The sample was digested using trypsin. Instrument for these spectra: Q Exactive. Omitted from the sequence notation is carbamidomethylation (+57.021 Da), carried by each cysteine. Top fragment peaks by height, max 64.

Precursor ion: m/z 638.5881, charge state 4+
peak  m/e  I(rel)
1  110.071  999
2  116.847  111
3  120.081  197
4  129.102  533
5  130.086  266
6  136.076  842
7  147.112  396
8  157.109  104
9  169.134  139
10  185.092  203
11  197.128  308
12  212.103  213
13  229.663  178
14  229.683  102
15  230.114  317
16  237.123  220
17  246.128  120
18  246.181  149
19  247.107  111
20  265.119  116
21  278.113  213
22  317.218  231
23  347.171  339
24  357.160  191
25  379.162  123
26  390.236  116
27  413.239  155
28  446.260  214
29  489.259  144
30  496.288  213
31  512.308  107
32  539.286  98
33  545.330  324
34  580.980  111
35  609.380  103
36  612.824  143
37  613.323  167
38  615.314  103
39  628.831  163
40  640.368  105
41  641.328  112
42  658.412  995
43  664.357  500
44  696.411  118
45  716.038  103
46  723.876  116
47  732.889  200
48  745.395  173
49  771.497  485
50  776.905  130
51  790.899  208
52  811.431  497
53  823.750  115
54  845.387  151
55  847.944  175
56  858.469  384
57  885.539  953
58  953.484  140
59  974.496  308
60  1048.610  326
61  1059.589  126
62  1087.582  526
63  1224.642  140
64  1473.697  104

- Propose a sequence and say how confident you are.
  RPIELSDYIHPVCLPDKQTAAK (very high)

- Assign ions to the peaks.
  imm. H (110.071), imm. Y (136.076), y1-H2O (129.102), b9 (1087.582), y12^2+ (664.357), b7 (811.431), y1 (147.112), y8 (858.469), b8 (974.496), y1-NH3 (130.086), b4 (496.288), b13^2+ (790.899), y13^2+ (732.889), internal PVC (357.160), b10^2+ iso1 (613.323), b10^2+ (612.824), b16^2+ (953.484), b10 (1224.642), a9 (1059.589), b6 (696.411), y4 (390.236), y13-H2O^2+ (723.876), internal PDKQTA (641.328), y15^3+ (580.980), b5 (609.380)

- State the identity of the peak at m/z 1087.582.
  The ion b9 accounts for m/z 1087.582: the first 9 residues (RPIELSDYI), charge 1+.

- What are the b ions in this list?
  b4, b5, b6, b7, b8, b9, b10, b13 and b16.